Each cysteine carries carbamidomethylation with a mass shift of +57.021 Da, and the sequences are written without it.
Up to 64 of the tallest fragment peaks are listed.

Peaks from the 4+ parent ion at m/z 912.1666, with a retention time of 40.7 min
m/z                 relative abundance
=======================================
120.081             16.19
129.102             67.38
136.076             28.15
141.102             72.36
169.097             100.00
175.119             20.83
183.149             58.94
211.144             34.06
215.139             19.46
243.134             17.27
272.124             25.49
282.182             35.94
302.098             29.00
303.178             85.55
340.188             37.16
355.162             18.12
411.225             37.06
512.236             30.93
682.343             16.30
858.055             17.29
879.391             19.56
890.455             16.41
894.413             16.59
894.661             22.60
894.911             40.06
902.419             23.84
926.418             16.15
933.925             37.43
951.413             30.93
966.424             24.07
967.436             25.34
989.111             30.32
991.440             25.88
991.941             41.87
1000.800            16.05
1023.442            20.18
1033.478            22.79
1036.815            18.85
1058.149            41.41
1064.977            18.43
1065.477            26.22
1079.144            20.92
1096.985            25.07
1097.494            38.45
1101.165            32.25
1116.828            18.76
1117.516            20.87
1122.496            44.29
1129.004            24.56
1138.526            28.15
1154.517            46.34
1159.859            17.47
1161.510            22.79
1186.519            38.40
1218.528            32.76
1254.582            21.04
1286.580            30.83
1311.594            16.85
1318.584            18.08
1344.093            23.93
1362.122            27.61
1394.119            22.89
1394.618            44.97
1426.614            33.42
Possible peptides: {"APLEGDVITDAKDQFDQYGRPEVSM(+15.99)TM(+15.99)NSDGAR": "high, 90%"}
Molecular formula: C151H237N43O58S2
Matched intensity: 49%
Backbone bonds with an ion: 11 of 32
Order not shown by the fragments: G5-V7, I8-K12, D13-Q14, D16-R20, P21-D30, G31-A32
Fragment matches: imm. F at 120.081, imm. Y at 136.076, a2 at 141.102, b2 at 169.097, y1 at 175.119, int. GDV at 272.124, b3 at 282.182, int. EGD at 302.098, y3 at 303.178, int. PLE at 340.188, b4 at 411.225, int. PLEGD at 512.236, b7 at 682.343, y32⁴⁺ at 894.413, y32⁴⁺ 13C at 894.661, y32⁴⁺ 13C2 at 894.911, y18-CH4SO²⁺ at 991.440, y18-CH4SO²⁺ 13C at 991.941, y18²⁺ at 1023.442, y19-CH4SO²⁺ at 1064.977, y19-CH4SO²⁺ 13C at 1065.477, y29³⁺ at 1079.144, y19²⁺ at 1096.985, y19²⁺ 13C at 1097.494, y31³⁺ at 1159.859, y21-CH4SO²⁺ at 1186.519, y21²⁺ at 1218.528, y13 at 1426.614

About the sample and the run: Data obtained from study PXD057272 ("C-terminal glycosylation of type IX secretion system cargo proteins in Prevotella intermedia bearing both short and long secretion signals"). The sample was prepared from Prevotella intermedia ATCC 25611 = DSM 20706. The sample: strain: ATCC 25611; medium: brain-heart infusion and tryptic soy broth with hemin, vitamin K and cysteine; time: 24 h growth. Peptides were generated by digestion with trypsin. Instrument = Orbitrap Fusion Lumos.